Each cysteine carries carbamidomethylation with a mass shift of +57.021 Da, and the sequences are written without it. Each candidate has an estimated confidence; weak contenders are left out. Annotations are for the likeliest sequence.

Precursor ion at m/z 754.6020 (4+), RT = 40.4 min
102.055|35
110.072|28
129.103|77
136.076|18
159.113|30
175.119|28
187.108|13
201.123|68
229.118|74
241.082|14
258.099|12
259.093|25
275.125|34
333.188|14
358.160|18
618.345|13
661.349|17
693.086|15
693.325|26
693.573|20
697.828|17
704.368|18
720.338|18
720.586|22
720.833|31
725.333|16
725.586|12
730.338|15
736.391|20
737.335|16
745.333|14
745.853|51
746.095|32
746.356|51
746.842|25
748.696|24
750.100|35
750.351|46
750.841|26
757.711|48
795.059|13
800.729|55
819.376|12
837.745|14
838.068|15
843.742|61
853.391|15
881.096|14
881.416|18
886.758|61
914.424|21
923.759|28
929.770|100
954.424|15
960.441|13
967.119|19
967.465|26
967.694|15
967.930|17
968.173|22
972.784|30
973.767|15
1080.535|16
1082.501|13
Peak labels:
y1 +R: 175.12
y3 +TG: 333.19
y10: 954.42
y27+++: 914.42
b2 +HH: 275.13
b8: 853.39
b14-H2O++: 746.84
precursor-H2O++++: 750.10
precursor-NH3++++: 750.35
imm H: 110.07
imm Y: 136.08
Proposed peptide: HHGTTGVYGIDTDRQQHGTTGGYAGDTGR, possible, 60%; alternatively VEEEEECEEGQIPRPRPQHPERER, unlikely, 10%; alternatively another sequence or form, unlikely, 30%
Another sequence also explains some of the peaks.
Precursor neutral mass: 3014.379 Da

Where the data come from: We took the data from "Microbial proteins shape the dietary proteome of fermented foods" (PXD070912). Conditions of this sample: material: tempeh; extract: SDS lysate, S-Trap tryptic peptides. Digested with trypsin. Instrument used: Orbitrap Exploris 480. Fragmentation used: HCD.